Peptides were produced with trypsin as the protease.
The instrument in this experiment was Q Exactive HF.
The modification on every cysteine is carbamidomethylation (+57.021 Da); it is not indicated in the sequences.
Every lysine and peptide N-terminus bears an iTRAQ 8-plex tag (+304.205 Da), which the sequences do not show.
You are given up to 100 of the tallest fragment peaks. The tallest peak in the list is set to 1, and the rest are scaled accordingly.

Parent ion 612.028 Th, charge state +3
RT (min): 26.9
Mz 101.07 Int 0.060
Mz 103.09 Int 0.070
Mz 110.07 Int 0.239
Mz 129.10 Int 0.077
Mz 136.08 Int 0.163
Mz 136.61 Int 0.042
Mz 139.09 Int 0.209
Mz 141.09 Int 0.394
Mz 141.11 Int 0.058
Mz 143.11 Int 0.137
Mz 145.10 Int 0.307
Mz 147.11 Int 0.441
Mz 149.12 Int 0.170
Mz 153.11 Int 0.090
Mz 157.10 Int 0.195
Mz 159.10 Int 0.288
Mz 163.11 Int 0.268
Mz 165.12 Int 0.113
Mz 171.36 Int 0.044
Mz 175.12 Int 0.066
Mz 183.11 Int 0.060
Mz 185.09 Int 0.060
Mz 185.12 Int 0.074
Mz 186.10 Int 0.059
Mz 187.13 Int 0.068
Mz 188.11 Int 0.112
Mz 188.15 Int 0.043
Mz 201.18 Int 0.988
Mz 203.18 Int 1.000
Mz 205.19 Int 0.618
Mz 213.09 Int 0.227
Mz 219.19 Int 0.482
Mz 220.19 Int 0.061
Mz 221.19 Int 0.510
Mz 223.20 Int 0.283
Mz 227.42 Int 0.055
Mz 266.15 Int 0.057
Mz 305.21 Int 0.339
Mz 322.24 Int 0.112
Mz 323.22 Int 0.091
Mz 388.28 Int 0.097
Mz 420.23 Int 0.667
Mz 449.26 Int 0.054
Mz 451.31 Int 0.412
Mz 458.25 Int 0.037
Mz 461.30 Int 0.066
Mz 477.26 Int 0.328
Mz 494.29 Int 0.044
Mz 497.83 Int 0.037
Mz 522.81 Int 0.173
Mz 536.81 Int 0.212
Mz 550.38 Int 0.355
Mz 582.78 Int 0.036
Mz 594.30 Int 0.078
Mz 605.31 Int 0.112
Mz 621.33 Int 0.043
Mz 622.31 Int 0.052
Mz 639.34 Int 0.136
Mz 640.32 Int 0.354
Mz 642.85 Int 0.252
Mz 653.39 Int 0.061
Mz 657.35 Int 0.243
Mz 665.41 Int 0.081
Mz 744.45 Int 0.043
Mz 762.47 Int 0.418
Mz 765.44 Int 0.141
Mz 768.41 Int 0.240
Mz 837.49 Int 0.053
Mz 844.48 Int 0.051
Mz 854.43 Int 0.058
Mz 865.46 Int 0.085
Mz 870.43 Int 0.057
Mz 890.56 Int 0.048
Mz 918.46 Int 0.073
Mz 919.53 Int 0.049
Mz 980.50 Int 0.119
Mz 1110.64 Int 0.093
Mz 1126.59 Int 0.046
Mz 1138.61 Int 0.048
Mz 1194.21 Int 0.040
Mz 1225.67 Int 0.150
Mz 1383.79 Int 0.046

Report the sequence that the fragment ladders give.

The neutral mass calculated from the precursor m/z 612.028 and charge 3+ is 1833.062 Da.

y ions: C-terminus first, starting mass water plus a proton (19.018):
y1 451.31: +432.29 = K(+304.21)
y2 550.38: +99.07 = V
y3 665.41: +115.03 = D
y4 762.47: +97.06 = P
MH+ minus the last y ion: 1071.60 = a stretch of undetermined residues

b fragments, read from the N-terminus, starting with one proton (1.007):
b1 420.23: +419.22 = D with the terminal +304.21
b2 477.26: +57.03 = G
b3 640.32: +163.06 = Y
b? 1383.79: +743.47 = a stretch of undetermined residues
Between the last b ion and the whole peptide (MH+ - H2O): 432.27 = K(+304.21)

Given the precursor mass, the b ion at 640.32 and the y ion at 762.47 break bonds that are 432.29 apart: K(+304.21)

The spectrum matches DGYKPDVK, whose calculated mass is 1833.076 Da.

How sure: 99%
What each peak is:
451.31 y1
550.38 y2
665.41 y3
762.47 y4
420.23 b1
477.26 b2
640.32 b3
536.81 b4^2
642.85 b6^2
1383.79 b7
744.45 y4-H2O
622.31 b3-H2O
449.26 a2
653.39 GYK internal
136.08 Y immonium
305.21 cleaved tag